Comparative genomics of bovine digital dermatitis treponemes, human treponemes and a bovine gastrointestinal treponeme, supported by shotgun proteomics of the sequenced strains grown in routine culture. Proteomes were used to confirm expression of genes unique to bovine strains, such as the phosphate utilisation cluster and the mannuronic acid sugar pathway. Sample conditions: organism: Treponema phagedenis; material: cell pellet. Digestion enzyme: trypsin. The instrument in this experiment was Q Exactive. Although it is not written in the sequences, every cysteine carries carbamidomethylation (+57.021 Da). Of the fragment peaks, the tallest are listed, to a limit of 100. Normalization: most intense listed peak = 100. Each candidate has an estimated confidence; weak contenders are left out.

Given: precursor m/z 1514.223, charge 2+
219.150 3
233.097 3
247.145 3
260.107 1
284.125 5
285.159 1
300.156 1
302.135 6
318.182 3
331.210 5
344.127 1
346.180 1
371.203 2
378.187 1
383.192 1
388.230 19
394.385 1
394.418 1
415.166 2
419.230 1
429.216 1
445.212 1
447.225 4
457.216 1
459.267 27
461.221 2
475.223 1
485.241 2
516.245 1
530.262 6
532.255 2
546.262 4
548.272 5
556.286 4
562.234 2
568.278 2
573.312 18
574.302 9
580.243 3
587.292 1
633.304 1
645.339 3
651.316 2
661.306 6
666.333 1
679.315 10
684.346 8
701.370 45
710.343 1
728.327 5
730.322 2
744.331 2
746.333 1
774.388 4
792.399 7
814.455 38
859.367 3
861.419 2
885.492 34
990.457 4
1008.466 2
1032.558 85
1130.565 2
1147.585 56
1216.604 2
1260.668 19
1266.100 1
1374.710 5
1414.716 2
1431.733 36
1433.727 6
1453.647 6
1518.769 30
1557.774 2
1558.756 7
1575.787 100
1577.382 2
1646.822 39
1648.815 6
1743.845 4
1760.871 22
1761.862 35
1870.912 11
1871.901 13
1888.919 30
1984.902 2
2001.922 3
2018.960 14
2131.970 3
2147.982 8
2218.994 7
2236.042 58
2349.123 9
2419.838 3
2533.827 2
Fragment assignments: 1575.79 (y16), 1032.56 (y10), 2236.04 (y22), 1147.59 (y11), 701.37 (y7), 1646.82 (y17), 814.46 (y8), 1431.73 (y14), 1761.86 (y18 isotope), 885.49 (y9), 1518.77 (y15), 1888.92 (y19), 459.27 (y5), 1760.87 (y18), 388.23 (y4), 1260.67 (y12), 573.31 (y6), 1871.90 (y19-NH3), 1870.91 (y19-H2O), 679.32 (b6), 2349.12 (y23), 684.35 (y7-NH3), 792.40 (b7), 1558.76 (y16-NH3), 661.31 (b6-H2O), 302.14 (internal AET), 530.26 (b5-H2O), 284.13 (internal AET-H2O), 548.27 (b5), 1374.71 (y13), 331.21 (y3), 774.39 (b7-H2O), 447.23 (b4), 556.29 (y6-NH3), 990.46 (b9-H2O), 1743.85 (y18-NH3), 233.10 (internal TM), 2131.97 (y21-NH3), 219.15 (a2), 318.18 (b3), 247.15 (b2), 861.42 (b8-H2O), 1130.57 (y11-NH3), 1557.77 (y16-H2O), 1414.72 (y14-NH3), 651.32 (a6), 1008.47 (b9), 371.20 (y4-NH3), 429.22 (b4-H2O), 346.18 (internal TML), 260.11 (internal MQ), 419.23 (a4), 300.16 (internal VAE), 475.22 (internal ETML)
Top candidate: FVAETMLSEMQNAGSGNIDFAIQNAGGVR, probability 99%
Mods: none
Elemental formula: C128H203N37O44S2
Matched intensity: 87%
Cleavages seen: 24 of 28
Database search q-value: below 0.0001
Order taken from the database: F1-V2, S8-E9, G27-R29